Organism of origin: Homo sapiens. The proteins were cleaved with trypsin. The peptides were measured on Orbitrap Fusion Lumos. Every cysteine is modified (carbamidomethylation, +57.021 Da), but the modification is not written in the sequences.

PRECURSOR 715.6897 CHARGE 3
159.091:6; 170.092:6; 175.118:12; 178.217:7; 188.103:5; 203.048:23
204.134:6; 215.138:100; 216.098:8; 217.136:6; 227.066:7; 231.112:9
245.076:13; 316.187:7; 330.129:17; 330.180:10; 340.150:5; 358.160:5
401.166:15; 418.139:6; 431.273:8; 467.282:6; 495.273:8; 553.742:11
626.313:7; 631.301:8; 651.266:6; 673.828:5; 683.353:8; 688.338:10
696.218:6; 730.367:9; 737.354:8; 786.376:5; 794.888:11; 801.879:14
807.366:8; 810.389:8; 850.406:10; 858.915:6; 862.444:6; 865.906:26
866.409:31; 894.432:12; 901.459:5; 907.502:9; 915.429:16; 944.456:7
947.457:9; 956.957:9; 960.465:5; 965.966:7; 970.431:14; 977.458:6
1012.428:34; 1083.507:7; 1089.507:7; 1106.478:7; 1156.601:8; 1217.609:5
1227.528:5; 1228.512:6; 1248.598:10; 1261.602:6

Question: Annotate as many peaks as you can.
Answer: 215.138 is y2 | 866.409 is b14(2+) 13C | 865.906 is b14(2+) | 915.429 is b15(2+) | 801.879 is b13(2+) | 894.432 is y15(2+) | 1248.598 is b10 | 956.957 is b16-H2O(2+) | 495.273 is b4 | 737.354 is b12(2+) | 965.966 is b16(2+) | 316.187 is y3 | 626.313 is b5 | 467.282 is a4 | 862.444 is b7 | 217.136 is a2 | 977.458 is b8

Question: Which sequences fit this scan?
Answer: LMLHMHVDRDPQEQVTPV, very high, 99%

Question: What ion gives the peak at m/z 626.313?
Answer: What appears at m/z 626.313 is b5, namely the first 5 residues (LMLHM), charge 1+.